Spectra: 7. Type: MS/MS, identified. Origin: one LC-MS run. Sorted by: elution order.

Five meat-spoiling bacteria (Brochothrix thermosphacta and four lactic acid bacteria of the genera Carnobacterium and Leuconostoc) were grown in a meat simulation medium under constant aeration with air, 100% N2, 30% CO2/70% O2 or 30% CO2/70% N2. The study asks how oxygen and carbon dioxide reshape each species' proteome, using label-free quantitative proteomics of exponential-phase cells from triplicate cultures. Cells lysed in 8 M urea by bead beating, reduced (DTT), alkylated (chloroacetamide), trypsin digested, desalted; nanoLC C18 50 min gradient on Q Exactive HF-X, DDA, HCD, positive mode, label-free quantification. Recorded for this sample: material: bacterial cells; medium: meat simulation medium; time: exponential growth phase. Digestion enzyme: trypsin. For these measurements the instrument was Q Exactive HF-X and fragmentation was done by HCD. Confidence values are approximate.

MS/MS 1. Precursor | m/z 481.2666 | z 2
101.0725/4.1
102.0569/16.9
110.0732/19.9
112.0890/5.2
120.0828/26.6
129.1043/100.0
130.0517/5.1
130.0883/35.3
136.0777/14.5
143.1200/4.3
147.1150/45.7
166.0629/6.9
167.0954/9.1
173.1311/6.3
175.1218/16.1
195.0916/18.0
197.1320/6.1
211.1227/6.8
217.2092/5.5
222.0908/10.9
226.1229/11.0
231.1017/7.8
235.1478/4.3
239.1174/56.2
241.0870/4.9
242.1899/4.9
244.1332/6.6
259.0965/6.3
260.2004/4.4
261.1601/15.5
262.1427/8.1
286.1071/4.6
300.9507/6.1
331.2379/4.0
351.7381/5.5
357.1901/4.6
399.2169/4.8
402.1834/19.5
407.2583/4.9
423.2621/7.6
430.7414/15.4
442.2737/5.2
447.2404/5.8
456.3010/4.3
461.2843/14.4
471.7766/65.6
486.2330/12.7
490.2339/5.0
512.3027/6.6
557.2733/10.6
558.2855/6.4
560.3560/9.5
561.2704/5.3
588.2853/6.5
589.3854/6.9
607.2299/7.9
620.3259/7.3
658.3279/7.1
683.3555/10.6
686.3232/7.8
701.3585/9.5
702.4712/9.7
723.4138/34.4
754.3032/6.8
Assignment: THYVSLNK
Probability correct: 99%
Mass error: +16.4 ppm
Organism: Brochothrix thermosphacta
Residues whose order the peaks leave open: V4-S5
Labelled peaks: 110.0732 = Imm-H, 129.1043 = y1-H2O, 130.0883 = y1-NH3, 136.0777 = Imm-Y, 147.1150 = y1, 211.1227 = a2, 239.1174 = b2, 244.1332 = y2-NH3, 261.1601 = y2, 402.1834 = b3, 430.7414 = y7 2+, 588.2853 = b5, 683.3555 = b6-H2O, 723.4138 = y6

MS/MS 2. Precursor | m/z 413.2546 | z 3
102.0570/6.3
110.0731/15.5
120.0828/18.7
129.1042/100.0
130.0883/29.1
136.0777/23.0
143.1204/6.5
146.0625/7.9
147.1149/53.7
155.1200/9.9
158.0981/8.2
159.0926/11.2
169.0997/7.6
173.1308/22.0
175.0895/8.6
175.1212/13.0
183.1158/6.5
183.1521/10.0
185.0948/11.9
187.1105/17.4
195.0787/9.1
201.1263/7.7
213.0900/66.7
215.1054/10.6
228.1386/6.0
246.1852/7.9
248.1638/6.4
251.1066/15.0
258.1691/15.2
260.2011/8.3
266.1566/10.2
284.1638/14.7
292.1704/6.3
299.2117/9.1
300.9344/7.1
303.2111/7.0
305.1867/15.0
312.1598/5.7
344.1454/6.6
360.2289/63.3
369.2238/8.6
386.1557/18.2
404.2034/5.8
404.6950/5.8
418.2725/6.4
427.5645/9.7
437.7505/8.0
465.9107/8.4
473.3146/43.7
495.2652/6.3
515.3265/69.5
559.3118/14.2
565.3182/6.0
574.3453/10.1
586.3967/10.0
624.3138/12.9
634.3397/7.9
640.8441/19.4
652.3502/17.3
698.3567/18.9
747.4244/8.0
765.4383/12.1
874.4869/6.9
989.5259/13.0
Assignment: KHIDASLIGGVK
Probability correct: 99%
Mass error: +18.5 ppm
Organism: Brochothrix thermosphacta
Residues whose order the peaks leave open: K1-A5
Labelled peaks: 110.0731 = Imm-H, 129.1042 = y1-H2O, 130.0883 = y1-NH3, 147.1149 = y1, 228.1386 = int(IGG), 246.1852 = y2, 303.2111 = y3, 360.2289 = y4, 473.3146 = y5, 565.3182 = b5, 586.3967 = y6, 634.3397 = b6-H2O, 652.3502 = b6, 747.4244 = b7-H2O, 765.4383 = b7

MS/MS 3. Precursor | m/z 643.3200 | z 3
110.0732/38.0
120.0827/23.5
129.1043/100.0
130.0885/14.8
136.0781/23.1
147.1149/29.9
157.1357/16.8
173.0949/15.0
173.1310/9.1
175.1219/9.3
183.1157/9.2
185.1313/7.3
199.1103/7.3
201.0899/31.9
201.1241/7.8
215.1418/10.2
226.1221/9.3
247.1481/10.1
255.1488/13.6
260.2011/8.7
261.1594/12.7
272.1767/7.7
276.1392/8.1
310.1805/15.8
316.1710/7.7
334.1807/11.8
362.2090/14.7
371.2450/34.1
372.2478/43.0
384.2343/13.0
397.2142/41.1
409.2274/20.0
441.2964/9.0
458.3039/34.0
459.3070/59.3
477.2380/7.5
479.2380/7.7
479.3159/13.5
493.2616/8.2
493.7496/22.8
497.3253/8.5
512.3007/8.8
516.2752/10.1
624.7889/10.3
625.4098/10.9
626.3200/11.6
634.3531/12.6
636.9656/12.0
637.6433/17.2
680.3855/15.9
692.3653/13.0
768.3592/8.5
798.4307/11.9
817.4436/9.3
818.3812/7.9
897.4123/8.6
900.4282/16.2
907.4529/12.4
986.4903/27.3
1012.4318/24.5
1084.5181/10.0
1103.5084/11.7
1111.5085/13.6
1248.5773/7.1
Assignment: KFQYIHVDEYQDTNK
Probability correct: 99%
Mass error: +14.0 ppm
Organism: Brochothrix thermosphacta
Residues whose order the peaks leave open: F2-I5, Y10-Q11
Labelled peaks: 110.0732 = Imm-H, 120.0827 = Imm-F, 129.1043 = y1-H2O, 130.0885 = y1-NH3, 136.0781 = Imm-Y, 147.1149 = y1, 173.0949 = y3-NH3 2+, 261.1594 = y2, 362.2090 = y3, 409.2274 = b6 2+, 477.2380 = y4, 516.2752 = b8 2+, 624.7889 = y10 2+, 637.6433 = p-NH3 3+, 680.3855 = b5, 768.3592 = y6, 817.4436 = b6, 818.3812 = y13-NH3 2+, 897.4123 = y7, 900.4282 = y14 2+, 1012.4318 = y8, 1111.5085 = y9, 1248.5773 = y10

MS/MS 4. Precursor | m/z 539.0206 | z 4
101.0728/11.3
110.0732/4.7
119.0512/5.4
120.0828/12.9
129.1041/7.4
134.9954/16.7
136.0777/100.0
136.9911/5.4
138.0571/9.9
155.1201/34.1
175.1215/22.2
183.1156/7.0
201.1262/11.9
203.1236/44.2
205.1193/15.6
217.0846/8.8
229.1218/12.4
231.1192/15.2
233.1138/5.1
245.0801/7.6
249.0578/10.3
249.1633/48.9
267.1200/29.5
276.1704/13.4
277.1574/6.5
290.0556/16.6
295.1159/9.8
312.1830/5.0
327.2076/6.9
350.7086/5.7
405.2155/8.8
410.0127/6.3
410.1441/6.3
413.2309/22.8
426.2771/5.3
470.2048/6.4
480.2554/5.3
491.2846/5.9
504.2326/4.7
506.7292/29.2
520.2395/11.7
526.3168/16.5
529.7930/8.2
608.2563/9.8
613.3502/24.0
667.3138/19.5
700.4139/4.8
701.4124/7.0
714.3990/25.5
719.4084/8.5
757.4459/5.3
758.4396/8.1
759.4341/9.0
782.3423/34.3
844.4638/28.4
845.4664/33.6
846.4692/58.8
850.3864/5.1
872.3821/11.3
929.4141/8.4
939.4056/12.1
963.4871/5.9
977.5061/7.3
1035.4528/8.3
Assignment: YIDEQLRDDYQTSLTHR
Probability correct: 90%
Mass error: +16.1 ppm
Residues whose order the peaks leave open: Y1-I2, D3-Q11
Labelled peaks: 101.0728 = Imm-Q, 110.0732 = Imm-H, 136.0777 = Imm-Y, 175.1215 = y1, 205.1193 = y5 3+, 249.1633 = a2, 277.1574 = b2, 312.1830 = y2, 413.2309 = y3, 526.3168 = y4, 613.3502 = y5, 714.3990 = y6

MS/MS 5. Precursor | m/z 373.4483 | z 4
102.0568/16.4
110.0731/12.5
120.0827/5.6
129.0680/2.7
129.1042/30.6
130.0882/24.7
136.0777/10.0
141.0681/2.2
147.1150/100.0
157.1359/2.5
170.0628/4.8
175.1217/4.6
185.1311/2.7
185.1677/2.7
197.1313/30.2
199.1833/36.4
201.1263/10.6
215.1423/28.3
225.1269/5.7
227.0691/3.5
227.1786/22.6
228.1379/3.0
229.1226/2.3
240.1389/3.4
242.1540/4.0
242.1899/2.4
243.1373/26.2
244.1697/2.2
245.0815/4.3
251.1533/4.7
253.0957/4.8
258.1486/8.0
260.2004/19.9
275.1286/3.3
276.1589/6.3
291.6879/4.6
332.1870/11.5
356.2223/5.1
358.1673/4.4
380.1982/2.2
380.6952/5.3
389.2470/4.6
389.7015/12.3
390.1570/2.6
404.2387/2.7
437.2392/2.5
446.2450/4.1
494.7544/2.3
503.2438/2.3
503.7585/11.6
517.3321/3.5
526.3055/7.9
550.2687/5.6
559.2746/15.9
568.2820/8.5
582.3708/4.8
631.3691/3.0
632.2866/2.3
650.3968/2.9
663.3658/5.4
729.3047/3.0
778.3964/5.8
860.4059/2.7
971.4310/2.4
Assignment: IELEDIDHHLEK
Probability correct: 99%
Mass error: +15.3 ppm
Organism: Brochothrix thermosphacta
Residues whose order the peaks leave open: I1-E2
Labelled peaks: 102.0568 = Imm-E, 110.0731 = Imm-H, 129.1042 = y1-H2O, 130.0882 = y1-NH3, 147.1150 = y1, 201.1263 = int(DI-CO), 215.1423 = a2, 225.1269 = b2-H2O, 227.0691 = int(ED-H2O), 229.1226 = int(DI), 243.1373 = b2, 245.0815 = int(ED), 251.1533 = int(HL), 253.0957 = int(DH), 258.1486 = y2-H2O, 275.1286 = int(HH), 276.1589 = y2, 332.1870 = y5 2+, 356.2223 = b3, 358.1673 = int(LED), 380.1982 = int(HLE), 380.6952 = y6-H2O 2+, 389.2470 = y3, 389.7015 = y6 2+, 390.1570 = int(DHH), 437.2392 = y7-H2O 2+, 446.2450 = y7 2+, 494.7544 = y8-H2O 2+, 503.2438 = int(IDHH), 503.7585 = y8 2+, 526.3055 = y4, 559.2746 = y9-H2O 2+, 568.2820 = y9 2+, 663.3658 = y5, 778.3964 = y6

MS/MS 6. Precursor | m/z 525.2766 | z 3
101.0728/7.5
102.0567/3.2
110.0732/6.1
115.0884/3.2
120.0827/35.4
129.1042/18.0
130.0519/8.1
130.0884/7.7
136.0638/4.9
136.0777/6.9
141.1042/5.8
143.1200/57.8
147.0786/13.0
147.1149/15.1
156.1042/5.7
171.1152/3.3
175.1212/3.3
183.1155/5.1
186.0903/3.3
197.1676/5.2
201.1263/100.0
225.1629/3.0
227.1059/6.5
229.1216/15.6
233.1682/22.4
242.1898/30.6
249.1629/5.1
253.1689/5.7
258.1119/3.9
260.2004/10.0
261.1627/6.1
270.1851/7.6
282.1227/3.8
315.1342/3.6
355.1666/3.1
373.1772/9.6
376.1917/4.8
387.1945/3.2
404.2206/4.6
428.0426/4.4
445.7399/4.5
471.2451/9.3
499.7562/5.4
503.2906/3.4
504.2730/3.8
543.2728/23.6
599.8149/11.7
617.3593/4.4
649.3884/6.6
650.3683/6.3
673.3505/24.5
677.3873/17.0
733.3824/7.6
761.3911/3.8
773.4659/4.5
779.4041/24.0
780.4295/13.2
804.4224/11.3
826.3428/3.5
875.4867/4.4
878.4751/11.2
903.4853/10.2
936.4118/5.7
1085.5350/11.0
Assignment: DIFISGHASQEELK
Probability correct: 99%
Mass error: +18.8 ppm
Organism: Brochothrix thermosphacta
Residues whose order the peaks leave open: D1-I2, S9-E12
Labelled peaks: 101.0728 = Imm-Q, 102.0567 = Imm-E, 110.0732 = Imm-H, 120.0827 = Imm-F, 129.1042 = y1-H2O, 130.0884 = y1-NH3, 147.1149 = y1, 201.1263 = a2, 229.1216 = b2, 233.1682 = int(IF-CO), 242.1898 = y2-H2O, 258.1119 = int(QE), 260.2004 = y2, 261.1627 = int(IF), 282.1227 = int(SGH), 376.1917 = b3, 471.2451 = y8 2+, 499.7562 = y9 2+, 543.2728 = y10 2+, 599.8149 = y11 2+, 673.3505 = y12 2+, 733.3824 = y6, 804.4224 = y7, 1085.5350 = y10

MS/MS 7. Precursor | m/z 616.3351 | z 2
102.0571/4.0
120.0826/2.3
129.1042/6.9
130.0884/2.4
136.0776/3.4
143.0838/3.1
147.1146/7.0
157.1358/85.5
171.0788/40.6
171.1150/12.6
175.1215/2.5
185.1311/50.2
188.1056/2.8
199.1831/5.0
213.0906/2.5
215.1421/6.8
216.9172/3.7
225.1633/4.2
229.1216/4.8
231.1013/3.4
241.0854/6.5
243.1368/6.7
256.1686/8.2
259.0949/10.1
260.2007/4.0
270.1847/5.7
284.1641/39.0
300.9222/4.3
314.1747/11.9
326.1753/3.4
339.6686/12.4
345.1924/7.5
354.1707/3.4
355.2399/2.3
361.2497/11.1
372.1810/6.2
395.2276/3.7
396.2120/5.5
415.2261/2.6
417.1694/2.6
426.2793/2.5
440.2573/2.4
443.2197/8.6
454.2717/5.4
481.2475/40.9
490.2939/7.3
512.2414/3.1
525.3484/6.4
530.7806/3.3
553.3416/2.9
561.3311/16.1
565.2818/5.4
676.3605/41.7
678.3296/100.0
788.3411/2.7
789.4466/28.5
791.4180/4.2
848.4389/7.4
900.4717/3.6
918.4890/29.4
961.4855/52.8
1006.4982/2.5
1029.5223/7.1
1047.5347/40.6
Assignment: ALEEIDAETLK
Probability correct: 99%
Mass error: +17.3 ppm
Organism: Brochothrix thermosphacta
Residues whose order the peaks leave open: A1-L2
Labelled peaks: 102.0571 = Imm-E, 129.1042 = y1-H2O, 130.0884 = y1-NH3, 147.1146 = y1, 157.1358 = a2, 185.1311 = b2, 213.0906 = int(ET-H2O), 215.1421 = int(TL), 229.1216 = int(ID), 231.1013 = int(ET), 241.0854 = int(EE-H2O), 243.1368 = int(LE), 259.0949 = int(EE), 260.2007 = y2, 314.1747 = b3, 354.1707 = int(LEE-H2O), 361.2497 = y3, 372.1810 = int(LEE), 395.2276 = y7 2+, 415.2261 = a4, 417.1694 = int(DAET), 443.2197 = b4, 490.2939 = y4, 561.3311 = y5, 676.3605 = y6, 789.4466 = y7, 900.4717 = y8-H2O, 918.4890 = y8, 1029.5223 = y9-H2O, 1047.5347 = y9